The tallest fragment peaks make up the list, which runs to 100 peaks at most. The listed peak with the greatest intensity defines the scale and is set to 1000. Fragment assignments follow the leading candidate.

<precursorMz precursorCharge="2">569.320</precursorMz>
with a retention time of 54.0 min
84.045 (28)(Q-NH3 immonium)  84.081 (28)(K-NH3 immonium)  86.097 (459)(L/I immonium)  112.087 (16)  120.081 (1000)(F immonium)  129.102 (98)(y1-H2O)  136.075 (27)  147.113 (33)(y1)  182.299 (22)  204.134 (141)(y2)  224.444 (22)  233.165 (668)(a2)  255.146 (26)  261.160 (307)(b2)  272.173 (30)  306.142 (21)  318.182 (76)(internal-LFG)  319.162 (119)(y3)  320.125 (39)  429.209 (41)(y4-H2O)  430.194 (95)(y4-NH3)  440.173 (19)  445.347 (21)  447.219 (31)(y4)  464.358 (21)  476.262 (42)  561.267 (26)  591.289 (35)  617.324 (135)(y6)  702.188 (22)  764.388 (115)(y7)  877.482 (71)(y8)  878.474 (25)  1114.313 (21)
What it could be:
  FLLFGIQDGK (70%)
  FLLFGLQN[+0.9840]GK (20%)

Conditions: Source species: Homo sapiens. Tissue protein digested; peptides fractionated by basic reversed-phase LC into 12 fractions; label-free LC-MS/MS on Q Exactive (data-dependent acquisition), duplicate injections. Digestion was done with trypsin. Fragmented using HCD.